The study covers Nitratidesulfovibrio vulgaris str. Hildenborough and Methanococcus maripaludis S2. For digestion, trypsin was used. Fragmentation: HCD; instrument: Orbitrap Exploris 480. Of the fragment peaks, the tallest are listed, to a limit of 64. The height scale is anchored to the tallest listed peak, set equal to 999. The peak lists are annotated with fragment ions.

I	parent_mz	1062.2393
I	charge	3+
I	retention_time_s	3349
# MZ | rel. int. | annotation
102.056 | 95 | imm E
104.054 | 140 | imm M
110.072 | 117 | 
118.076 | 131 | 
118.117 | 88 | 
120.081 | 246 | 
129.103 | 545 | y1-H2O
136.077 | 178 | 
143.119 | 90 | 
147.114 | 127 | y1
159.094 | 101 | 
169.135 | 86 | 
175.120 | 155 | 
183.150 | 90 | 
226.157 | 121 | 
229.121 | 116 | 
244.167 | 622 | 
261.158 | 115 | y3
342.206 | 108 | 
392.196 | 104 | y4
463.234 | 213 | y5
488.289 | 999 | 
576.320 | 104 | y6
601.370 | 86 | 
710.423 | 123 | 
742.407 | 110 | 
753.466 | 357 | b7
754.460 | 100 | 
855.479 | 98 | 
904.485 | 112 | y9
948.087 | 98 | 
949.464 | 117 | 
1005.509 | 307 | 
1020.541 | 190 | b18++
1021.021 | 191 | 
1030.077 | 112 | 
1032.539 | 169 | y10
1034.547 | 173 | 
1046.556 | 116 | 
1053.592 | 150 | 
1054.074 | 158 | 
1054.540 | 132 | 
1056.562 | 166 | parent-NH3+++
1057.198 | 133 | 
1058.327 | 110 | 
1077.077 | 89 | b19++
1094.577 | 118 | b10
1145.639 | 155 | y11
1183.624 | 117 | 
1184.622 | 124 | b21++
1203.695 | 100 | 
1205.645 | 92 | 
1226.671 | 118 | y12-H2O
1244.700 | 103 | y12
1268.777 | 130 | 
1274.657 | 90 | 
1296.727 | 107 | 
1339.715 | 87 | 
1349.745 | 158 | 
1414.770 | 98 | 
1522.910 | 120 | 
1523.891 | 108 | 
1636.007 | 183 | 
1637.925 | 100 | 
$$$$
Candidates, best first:
* LARLEAVPEDMLMEVDKVLQSQLIAMGGK (0.90)
Modifications: none
Precursor error: +8.0 ppm
Cleavages seen: 12 of 28
Source protein: Flagellar motor switch protein FliG (fliG, Q72FA2)
Residues: 166-194
Protein's organism: Nitratidesulfovibrio vulgaris
Neutral mass: 3183.696 Da
Probably mixed in: VELLETGIKVVDLLIPFPK, charge 2, m/z 1062.15; its peaks: 229.121 (b2); 244.167 (y2); 342.206 (b3); 488.289 (y4); 601.370 (y5); 1522.910 (b14); 1636.007 (b15)